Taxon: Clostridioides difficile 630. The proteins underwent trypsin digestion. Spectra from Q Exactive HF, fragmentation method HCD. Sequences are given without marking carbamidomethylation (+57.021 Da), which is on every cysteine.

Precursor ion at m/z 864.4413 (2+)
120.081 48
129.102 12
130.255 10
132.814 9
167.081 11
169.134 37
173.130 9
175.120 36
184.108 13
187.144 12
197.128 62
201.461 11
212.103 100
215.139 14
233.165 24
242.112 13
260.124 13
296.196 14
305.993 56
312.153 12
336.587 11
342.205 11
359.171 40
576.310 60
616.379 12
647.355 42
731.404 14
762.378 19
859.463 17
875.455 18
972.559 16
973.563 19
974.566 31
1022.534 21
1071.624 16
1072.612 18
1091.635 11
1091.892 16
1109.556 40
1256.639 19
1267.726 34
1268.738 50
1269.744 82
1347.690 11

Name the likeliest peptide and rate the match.
LFPNFSFLDAPFNAK, probability 99%

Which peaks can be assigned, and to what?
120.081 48 imm F
129.102 12 y1-H2O
130.255 10 n/a
132.814 9 n/a
167.081 11 n/a
169.134 37 n/a
173.130 9 n/a
175.120 36 n/a
184.108 13 n/a
187.144 12 n/a
197.128 62 n/a
201.461 11 n/a
212.103 100 n/a
215.139 14 n/a
233.165 24 a2
242.112 13 n/a
260.124 13 n/a
296.196 14 n/a
305.993 56 n/a
312.153 12 n/a
336.587 11 n/a
342.205 11 n/a
359.171 40 int. FPN
576.310 60 y5
616.379 12 n/a
647.355 42 y6
731.404 14 n/a
762.378 19 y7
859.463 17 n/a
875.455 18 y8
972.559 16 n/a
973.563 19 n/a
974.566 31 n/a
1022.534 21 y9
1071.624 16 n/a
1072.612 18 n/a
1091.635 11 n/a
1091.892 16 n/a
1109.556 40 y10
1256.639 19 y11
1267.726 34 n/a
1268.738 50 n/a
1269.744 82 n/a
1347.690 11 n/a

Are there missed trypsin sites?
None were missed.

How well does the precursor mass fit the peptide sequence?
The mass error is -2.2 ppm, as the calculated m/z is 864.4432.

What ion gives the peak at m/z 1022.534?
m/z 1022.534 represents y9, namely the last 9 residues (FLDAPFNAK), charge 1+.